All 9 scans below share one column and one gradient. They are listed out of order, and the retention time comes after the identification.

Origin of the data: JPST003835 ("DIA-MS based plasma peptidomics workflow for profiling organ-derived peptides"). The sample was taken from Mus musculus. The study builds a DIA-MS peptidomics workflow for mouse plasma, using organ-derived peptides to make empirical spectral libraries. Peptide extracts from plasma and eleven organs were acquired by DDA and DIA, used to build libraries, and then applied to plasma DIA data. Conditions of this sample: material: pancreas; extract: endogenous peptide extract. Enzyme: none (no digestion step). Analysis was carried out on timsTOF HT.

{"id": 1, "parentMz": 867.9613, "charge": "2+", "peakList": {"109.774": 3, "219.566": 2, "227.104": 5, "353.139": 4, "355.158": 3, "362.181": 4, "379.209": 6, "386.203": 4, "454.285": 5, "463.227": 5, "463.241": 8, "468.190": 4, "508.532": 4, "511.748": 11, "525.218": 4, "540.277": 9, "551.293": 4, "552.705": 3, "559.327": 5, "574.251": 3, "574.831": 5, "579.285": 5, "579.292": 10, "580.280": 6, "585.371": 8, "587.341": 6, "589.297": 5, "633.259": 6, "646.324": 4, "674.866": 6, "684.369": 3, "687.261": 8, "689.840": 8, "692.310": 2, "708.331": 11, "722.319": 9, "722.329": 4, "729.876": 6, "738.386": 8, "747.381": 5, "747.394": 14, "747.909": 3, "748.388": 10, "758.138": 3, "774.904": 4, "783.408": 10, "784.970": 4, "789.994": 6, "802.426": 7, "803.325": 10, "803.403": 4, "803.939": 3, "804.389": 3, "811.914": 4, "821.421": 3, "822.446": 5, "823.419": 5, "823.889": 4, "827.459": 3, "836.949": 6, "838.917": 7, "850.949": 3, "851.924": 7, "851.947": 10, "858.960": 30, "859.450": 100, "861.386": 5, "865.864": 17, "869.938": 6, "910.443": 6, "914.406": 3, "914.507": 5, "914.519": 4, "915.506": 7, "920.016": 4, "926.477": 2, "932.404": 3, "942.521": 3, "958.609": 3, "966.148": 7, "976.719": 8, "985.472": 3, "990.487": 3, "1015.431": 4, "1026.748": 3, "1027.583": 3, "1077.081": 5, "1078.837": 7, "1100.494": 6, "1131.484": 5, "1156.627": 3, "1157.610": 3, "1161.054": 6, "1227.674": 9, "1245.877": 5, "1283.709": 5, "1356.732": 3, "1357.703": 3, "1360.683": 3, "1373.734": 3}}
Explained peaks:
mz,ion
585.371,y5+
827.459,y7+
914.507,y8+
1027.583,y9+
1156.627,y10+
1227.674,y11+
1356.732,y12+
747.394,y13++
803.939,y14++
379.209,b3+
579.292,b5+
708.331,b6+
821.421,b7+
511.748,b9++
1360.683,b12+
802.426,b14++
738.386,y13-H2O++
362.181,b3-NH3+
803.403,b7-H2O+
804.389,b7-NH3+
551.293,a5+
858.960,precursor-H2O++
859.450,precursor-NH3++
Candidate: QIHEAEISNQPLSRL
P(correct): 99%
Could also be: none
Eluted at 23.7 min

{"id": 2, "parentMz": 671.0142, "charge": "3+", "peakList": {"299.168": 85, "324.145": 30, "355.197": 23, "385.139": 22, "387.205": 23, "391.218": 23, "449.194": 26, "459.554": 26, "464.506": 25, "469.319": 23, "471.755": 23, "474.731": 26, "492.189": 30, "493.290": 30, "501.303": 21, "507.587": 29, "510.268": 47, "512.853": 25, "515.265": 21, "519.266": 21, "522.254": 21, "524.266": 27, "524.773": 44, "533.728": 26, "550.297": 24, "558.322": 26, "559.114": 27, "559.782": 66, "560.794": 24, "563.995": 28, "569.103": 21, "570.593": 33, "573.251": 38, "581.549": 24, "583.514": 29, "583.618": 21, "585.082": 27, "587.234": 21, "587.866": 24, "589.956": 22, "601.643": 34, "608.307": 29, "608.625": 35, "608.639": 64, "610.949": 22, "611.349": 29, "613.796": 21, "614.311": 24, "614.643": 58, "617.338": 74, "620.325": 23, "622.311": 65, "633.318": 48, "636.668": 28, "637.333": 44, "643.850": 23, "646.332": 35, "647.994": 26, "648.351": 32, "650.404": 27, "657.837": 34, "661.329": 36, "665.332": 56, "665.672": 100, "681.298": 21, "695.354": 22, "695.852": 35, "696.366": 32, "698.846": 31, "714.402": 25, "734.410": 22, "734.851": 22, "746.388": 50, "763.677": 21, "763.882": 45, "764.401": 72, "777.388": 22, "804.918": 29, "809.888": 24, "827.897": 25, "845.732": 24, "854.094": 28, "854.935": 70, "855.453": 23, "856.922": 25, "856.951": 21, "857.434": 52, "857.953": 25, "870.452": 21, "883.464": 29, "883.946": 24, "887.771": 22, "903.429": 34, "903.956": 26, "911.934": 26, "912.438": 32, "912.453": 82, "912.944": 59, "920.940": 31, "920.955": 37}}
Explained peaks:
mz,ion
617.338,y5+
746.388,y6+
695.354,y12++
763.882,y13++
856.922,y14++
920.955,y15++
299.168,b3+
622.311,b5+
524.266,b9++
559.782,b10++
633.318,b11++
854.935,b14++
911.934,b15++
912.453,y15-NH3++
515.265,b9-H2O++
903.429,b15-NH3++
665.332,precursor-NH3+++
355.197,PEK internal
665.672,precursor-NH3+++ isotope
695.852,y12++ isotope
912.438,b15++ isotope
912.944,b15++ 2nd isotope
Candidate: AVQWHPEKAAFEWKNLG
P(correct): 99%
Could also be: none
Eluted at 29.8 min

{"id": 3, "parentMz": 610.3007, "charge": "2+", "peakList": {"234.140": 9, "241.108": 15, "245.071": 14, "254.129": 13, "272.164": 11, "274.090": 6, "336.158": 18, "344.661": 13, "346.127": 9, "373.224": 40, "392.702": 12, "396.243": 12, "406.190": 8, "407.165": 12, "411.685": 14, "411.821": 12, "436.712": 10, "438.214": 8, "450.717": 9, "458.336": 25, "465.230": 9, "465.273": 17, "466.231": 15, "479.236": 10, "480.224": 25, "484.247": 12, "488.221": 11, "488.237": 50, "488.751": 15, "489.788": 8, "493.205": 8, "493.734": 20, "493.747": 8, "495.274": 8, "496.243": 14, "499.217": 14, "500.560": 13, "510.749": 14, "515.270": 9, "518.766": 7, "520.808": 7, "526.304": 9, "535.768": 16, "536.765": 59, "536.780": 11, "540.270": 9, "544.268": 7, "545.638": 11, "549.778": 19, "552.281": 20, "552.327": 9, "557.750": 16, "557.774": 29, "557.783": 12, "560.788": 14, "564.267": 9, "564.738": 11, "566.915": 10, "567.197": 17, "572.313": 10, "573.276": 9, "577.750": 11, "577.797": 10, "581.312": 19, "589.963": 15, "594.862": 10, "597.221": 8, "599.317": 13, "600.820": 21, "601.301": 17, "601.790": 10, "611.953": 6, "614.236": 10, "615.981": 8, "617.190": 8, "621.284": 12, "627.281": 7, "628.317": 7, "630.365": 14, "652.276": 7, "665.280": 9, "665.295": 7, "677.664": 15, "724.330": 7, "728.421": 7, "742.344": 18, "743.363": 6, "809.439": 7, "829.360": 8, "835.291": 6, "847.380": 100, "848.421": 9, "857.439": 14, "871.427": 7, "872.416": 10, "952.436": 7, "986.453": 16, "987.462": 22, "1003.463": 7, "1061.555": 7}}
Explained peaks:
mz,ion
564.267,y5+
621.284,y6+
847.380,y8+
488.237,y9++
536.765,y10++
373.224,b3+
599.317,b5+
743.363,b7+
871.427,b8+
986.453,b9+
493.734,b9++
557.783,b10++
829.360,y8-H2O+
479.236,y9-H2O++
581.312,b5-H2O+
601.301,precursor-H2O++
601.790,precursor-NH3++
499.217,PEGSQ internal
Candidate: FPKPEGSQDKS
P(correct): 99%
Could also be: none
Eluted at 6.8 min

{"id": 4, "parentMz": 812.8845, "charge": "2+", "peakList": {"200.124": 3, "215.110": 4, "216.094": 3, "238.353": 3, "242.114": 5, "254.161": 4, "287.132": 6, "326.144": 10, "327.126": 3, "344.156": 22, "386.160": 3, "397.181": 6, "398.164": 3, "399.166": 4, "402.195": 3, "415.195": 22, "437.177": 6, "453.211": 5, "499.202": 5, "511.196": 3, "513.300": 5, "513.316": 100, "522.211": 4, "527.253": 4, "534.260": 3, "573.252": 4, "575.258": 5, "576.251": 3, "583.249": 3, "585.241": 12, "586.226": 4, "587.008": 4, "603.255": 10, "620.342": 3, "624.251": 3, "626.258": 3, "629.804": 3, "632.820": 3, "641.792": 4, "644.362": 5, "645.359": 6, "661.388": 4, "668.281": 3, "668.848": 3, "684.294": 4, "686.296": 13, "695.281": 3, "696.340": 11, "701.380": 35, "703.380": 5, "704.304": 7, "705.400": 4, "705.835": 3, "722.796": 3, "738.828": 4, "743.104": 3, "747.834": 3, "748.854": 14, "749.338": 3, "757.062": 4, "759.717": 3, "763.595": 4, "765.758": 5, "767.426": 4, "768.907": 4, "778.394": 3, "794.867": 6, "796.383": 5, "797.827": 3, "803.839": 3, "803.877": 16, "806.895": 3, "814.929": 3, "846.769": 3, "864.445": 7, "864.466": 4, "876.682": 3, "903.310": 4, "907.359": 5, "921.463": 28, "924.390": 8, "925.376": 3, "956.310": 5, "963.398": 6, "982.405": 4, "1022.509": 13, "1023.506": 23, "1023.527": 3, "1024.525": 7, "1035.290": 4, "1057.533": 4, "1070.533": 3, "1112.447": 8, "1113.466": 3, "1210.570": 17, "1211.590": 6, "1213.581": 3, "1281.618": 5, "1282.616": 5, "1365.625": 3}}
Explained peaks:
mz,ion
513.316,y4+
644.362,y5+
701.380,y6+
864.445,y7+
921.463,y8+
1022.509,y9+
1210.570,y11+
1281.618,y12+
748.854,y14++
216.094,b3+
344.156,b4+
415.195,b5+
603.255,b7+
704.304,b8+
924.390,b10+
1112.447,b12+
1365.625,b14+
696.340,y13-H2O++
326.144,b4-H2O+
327.126,b4-NH3+
397.181,b5-H2O+
398.164,b5-NH3+
585.241,b7-H2O+
586.226,b7-NH3+
686.296,b8-H2O+
907.359,b10-NH3+
963.398,b11-H2O+
738.828,b15-NH3++
575.258,a7+
803.877,precursor-H2O++
254.161,PR internal
1282.616,y12+ isotope
Candidate: GASQAGMTGYGMPRQI
P(correct): 99%
Could also be: none
Eluted at 24.3 min

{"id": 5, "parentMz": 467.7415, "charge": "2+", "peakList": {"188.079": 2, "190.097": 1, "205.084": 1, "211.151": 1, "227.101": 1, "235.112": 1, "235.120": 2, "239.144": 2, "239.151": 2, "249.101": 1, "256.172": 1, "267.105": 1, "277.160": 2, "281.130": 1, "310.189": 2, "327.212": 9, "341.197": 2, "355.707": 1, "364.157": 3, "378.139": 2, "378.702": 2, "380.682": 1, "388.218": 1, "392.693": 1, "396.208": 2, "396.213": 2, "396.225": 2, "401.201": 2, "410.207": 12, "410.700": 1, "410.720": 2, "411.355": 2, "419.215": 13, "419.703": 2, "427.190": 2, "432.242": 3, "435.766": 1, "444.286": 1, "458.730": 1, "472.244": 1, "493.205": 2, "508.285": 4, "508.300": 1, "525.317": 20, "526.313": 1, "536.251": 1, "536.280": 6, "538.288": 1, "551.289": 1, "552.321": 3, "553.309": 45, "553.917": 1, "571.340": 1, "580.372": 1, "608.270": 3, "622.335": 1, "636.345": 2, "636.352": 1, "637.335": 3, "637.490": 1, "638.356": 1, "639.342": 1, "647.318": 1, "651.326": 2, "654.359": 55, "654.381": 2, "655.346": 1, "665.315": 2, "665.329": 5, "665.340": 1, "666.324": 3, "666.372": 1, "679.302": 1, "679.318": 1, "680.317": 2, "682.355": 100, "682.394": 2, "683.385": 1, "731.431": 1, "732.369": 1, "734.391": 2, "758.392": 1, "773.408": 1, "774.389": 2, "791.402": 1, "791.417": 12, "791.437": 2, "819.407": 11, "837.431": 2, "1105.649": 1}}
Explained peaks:
mz,ion
608.270,y5+
679.302,y6+
256.172,b2+
327.212,b3+
553.309,b5+
277.160,b5++
682.355,b6+
819.407,b7+
410.207,b7++
235.120,y2-H2O+
364.157,y3-H2O+
493.205,y4-H2O+
380.682,y7-H2O++
239.151,b2-NH3+
310.189,b3-NH3+
536.280,b5-NH3+
665.329,b6-NH3+
401.201,b7-H2O++
654.359,a6+
791.417,a7+
458.730,precursor-H2O++
227.101,PE internal
267.105,EH internal
Candidate: RVAPEEHP
P(correct): 98%
Could also be: none
Eluted at 5.9 min

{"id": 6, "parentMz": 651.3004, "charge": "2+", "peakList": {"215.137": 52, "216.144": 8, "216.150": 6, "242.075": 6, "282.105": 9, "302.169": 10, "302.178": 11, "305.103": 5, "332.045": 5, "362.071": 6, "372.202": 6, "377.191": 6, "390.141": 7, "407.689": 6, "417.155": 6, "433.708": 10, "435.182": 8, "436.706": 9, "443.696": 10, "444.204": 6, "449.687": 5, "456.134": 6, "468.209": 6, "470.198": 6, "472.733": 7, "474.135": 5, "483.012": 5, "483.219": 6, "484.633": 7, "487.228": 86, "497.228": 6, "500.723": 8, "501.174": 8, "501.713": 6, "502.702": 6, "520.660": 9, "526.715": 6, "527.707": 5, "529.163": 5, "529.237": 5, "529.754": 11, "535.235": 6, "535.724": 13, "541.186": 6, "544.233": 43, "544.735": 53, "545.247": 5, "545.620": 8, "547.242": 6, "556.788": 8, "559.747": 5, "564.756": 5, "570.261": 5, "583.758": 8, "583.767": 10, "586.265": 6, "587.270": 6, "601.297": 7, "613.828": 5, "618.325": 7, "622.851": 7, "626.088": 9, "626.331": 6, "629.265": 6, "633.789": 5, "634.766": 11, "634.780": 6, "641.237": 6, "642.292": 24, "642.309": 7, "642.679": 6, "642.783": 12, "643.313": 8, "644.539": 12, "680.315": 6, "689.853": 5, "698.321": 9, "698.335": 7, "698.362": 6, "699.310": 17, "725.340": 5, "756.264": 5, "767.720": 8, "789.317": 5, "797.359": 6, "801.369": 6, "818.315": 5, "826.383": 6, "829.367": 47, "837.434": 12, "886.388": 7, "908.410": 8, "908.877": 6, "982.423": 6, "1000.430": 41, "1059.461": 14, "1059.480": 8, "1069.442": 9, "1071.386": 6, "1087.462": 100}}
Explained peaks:
mz,ion
215.137,y2+
302.169,y3+
372.202,b4+
487.228,b5+
698.321,b7+
829.367,b8+
886.388,b9+
443.696,b9++
1000.430,b10+
500.723,b10++
1087.462,b11+
544.233,b11++
586.265,y6-H2O+
797.359,y8-H2O+
470.198,b5-NH3+
680.315,b7-H2O+
435.182,b9-NH3++
982.423,b10-H2O+
1069.442,b11-H2O+
535.235,b11-H2O++
535.724,b11-NH3++
583.758,b12-H2O++
801.369,a8+
1059.461,a11+
642.292,precursor-H2O++
642.783,precursor-NH3++
417.155,NMGN internal
544.735,b11++ isotope
Candidate: ARSGDPNMGNSPV
P(correct): 99%
Could also be: none
Eluted at 10.9 min

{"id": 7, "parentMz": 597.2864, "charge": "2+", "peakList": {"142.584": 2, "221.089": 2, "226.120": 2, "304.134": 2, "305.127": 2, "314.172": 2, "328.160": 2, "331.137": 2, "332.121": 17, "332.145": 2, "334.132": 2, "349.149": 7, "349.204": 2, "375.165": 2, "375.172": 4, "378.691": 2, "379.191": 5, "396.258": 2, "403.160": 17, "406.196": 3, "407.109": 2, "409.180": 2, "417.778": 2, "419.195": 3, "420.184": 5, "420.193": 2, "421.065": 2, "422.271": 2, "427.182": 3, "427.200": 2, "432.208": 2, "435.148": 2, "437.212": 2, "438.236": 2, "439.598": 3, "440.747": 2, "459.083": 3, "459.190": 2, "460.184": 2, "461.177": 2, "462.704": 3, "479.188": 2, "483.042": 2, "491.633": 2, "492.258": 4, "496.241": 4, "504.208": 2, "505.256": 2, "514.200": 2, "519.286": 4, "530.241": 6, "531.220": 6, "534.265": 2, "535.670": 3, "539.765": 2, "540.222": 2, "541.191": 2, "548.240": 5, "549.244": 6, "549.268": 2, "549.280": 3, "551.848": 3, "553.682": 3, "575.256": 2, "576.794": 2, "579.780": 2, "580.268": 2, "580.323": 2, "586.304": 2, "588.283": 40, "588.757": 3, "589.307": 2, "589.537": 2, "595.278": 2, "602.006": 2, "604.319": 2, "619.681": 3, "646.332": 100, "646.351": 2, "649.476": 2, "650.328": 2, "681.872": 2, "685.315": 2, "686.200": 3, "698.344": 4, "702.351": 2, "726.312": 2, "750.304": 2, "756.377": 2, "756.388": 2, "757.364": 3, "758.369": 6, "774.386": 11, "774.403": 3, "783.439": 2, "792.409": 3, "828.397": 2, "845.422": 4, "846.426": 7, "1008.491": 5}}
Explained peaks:
mz,ion
492.258,y4+
549.280,y5+
646.332,y6+
774.386,y7+
845.422,y8+
1008.491,y9+
349.149,b3+
420.184,b4+
548.240,b5+
757.364,y7-NH3+
379.191,y7-NH3++
828.397,y8-NH3+
496.241,y9-NH3++
331.137,b3-H2O+
332.121,b3-NH3+
403.160,b4-NH3+
530.241,b5-H2O+
531.220,b5-NH3+
588.283,precursor-H2O++
221.089,GY internal
226.120,QP internal
375.165,GPGY internal
Candidate: QGYAQPGPGYR
P(correct): 99%
Could also be: none
Eluted at 9.4 min

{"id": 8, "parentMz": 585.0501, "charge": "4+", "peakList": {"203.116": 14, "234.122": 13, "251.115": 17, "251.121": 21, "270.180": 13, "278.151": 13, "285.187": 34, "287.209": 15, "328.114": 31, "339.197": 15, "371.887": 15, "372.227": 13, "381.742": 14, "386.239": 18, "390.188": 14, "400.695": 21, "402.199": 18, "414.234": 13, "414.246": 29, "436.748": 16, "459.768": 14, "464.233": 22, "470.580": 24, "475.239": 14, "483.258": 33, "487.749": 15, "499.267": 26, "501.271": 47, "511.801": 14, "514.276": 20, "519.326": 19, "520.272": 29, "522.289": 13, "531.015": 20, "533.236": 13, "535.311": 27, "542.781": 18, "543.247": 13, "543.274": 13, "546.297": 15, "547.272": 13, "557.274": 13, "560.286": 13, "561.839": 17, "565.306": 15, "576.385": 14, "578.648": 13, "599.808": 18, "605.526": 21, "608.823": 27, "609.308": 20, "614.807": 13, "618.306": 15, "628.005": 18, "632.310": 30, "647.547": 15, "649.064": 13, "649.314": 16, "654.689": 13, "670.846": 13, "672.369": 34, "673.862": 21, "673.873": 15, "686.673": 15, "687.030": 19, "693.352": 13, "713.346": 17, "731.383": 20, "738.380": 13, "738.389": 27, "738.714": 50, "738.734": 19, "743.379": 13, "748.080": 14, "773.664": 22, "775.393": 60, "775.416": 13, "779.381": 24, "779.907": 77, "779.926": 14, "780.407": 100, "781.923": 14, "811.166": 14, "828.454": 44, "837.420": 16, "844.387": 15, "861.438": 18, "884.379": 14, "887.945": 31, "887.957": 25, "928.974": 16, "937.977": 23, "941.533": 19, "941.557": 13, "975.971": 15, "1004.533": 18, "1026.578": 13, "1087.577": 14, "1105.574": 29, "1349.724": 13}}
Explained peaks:
mz,ion
775.393,y7+
1004.533,y9+
1105.574,y10+
673.862,y12++
731.383,y13++
779.907,y14++
520.272,y14+++
837.420,y15++
887.945,y16++
687.030,y19+++
464.233,b4+
779.381,b7+
390.188,b7++
1087.577,y10-H2O+
608.823,y11-NH3++
928.974,y17-NH3++
251.121,a2+
328.114,DPD internal
386.239,GKVT internal
780.407,y14++ isotope
Candidate: FMGKVTDPDIQTTKGRDLDSL
P(correct): 99%
Could also be: none
Eluted at 24.9 min

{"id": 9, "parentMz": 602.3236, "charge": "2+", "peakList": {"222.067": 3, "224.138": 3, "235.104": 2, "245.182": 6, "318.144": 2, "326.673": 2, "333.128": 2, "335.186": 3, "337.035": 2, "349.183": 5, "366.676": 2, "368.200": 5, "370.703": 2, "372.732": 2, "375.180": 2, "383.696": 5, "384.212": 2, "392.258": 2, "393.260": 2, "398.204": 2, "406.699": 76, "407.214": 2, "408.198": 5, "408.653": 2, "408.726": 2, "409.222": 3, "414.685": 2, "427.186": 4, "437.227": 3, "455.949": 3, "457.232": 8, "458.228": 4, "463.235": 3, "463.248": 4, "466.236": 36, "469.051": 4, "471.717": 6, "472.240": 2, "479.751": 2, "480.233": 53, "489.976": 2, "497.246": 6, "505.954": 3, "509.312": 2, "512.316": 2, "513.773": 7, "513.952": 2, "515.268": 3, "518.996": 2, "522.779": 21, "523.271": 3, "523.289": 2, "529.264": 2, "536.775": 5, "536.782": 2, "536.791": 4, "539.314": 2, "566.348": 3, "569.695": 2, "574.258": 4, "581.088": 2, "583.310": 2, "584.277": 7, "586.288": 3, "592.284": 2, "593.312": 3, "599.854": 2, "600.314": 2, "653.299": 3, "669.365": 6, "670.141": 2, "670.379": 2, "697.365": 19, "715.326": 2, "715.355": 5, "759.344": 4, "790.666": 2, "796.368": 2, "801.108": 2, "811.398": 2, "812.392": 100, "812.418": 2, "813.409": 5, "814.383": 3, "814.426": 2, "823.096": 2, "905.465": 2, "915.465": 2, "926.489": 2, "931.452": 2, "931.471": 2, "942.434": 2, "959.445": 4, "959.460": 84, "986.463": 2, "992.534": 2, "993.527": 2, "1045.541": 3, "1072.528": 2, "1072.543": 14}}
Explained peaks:
mz,ion
245.182,y2+
392.258,y3+
992.534,y8+
368.200,b3+
497.246,b4+
584.277,b5+
697.365,b6+
349.183,b6++
812.392,b7+
406.699,b7++
959.460,b8+
480.233,b8++
1072.543,b9+
536.775,b9++
942.434,b8-NH3+
471.717,b8-NH3++
669.365,a6+
593.312,precursor-H2O++
Candidate: PNRESLDFLL
P(correct): 99%
Could also be: none
Eluted at 39.2 min